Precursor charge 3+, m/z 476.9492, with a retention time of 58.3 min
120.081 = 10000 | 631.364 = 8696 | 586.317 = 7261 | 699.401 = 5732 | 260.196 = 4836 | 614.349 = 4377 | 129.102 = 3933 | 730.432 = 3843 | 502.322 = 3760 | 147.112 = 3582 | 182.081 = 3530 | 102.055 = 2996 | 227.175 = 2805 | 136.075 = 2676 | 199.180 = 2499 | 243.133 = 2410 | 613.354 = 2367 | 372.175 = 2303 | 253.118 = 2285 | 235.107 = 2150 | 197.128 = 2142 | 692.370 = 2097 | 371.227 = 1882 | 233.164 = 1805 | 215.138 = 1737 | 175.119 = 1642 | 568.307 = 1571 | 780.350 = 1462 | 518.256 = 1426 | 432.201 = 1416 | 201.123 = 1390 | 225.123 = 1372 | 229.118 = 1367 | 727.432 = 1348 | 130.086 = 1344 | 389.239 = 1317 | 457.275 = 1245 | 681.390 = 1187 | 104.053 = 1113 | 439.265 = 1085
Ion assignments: 147.112 [y1], 260.196 [y2], 389.239 [y3], 502.322 [y4], 631.364 [y5], 730.432 [y6], 457.275 [b4], 586.317 [b5], 699.401 [b6], 129.102 [y1-H2O], 130.086 [y1-NH3], 371.227 [y3-H2O], 613.354 [y5-H2O], 439.265 [b4-H2O], 568.307 [b5-H2O], 681.390 [b6-H2O], 197.128 [int. LT-H2O], 201.123 [int. VE-CO], 215.138 [int. LT], 225.123 [int. EL-H2O], 229.118 [int. VE], 243.133 [int. EL], 372.175 [int. ELE], 102.055 [imm. E]
Plausible peptides: {"KNLTELVELELK": "almost certain"}
Modifications: none; Backbone bonds with an ion: 8 of 11; Protein match: Sorting nexin (LOC116301225, A0A6P8IHR3); Protein positions: 372-383

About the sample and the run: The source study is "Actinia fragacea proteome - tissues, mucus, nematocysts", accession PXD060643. Species sampled: Actinia fragacea. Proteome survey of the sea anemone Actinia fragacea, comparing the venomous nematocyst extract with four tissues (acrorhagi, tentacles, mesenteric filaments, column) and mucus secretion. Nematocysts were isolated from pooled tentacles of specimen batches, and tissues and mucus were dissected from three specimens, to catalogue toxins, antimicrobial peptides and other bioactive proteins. Sample details: material: nematocysts; extract: SDT buffer protein extract, trypsin digest. The peptides come from proteins digested with trypsin. The spectra were recorded on Q Exactive HF.